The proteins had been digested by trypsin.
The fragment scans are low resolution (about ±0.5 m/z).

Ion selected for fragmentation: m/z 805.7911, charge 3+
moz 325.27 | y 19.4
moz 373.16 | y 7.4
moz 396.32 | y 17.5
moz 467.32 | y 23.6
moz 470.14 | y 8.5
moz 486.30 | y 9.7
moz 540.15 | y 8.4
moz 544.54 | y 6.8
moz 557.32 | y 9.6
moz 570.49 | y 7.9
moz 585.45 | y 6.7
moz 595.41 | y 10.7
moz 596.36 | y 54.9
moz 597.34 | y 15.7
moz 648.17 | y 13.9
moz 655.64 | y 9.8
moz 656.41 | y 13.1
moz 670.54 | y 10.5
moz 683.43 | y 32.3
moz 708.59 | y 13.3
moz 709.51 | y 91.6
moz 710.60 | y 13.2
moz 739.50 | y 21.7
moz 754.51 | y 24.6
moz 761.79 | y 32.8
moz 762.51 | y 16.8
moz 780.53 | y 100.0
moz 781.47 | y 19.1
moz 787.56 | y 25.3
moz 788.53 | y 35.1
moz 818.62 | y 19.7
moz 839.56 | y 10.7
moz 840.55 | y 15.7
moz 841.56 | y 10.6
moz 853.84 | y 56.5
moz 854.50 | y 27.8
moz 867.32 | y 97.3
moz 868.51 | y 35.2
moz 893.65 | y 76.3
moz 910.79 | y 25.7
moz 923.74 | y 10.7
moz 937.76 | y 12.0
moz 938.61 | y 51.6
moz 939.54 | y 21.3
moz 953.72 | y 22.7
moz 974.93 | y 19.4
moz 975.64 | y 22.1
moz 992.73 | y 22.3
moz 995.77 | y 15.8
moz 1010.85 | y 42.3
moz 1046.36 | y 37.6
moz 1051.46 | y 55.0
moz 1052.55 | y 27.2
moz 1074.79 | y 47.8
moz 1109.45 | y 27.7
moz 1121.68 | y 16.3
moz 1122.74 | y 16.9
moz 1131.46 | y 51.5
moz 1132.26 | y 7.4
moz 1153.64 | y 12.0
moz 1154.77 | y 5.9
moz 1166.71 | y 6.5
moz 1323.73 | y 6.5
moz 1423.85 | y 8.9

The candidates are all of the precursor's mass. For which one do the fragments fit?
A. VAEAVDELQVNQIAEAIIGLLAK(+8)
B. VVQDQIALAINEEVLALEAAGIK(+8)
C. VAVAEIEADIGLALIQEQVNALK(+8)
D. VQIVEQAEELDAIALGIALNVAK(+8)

VVQDQIALAINEEVLALEAAGIK(+8), listed as B. Matches among the b and y ions: 3 for A, 19 for B, 3 for C and 2 for D.

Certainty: 99%
Ions assigned: y_3 at 325.27, y_4 at 396.32, y_5 at 467.32, y_6 at 596.36, y_7 at 709.51, y_8 at 780.53, y_9 at 893.65, y_10 at 992.73, y_11 at 1121.68, y_14²⁺ at 739.50, y_17²⁺ at 867.32, y_18²⁺ at 923.74, y_21²⁺ at 1109.45, b_5 at 570.49, b_6 at 683.43, b_7 at 754.51, b_9 at 938.61, b_12²⁺ at 648.17, b_13 at 1423.85, b_14²⁺ at 761.79, b_15²⁺ at 818.62, b_16²⁺ at 853.84, b_17²⁺ at 910.79, b_19²⁺ at 1010.85, b_20²⁺ at 1046.36, b_21²⁺ at 1074.79, b_22²⁺ at 1131.46, a_8 at 839.56, y_6 iso1 at 597.34, y_7 iso1 at 710.60, y_8 iso1 at 781.47, b_9 iso1 at 939.54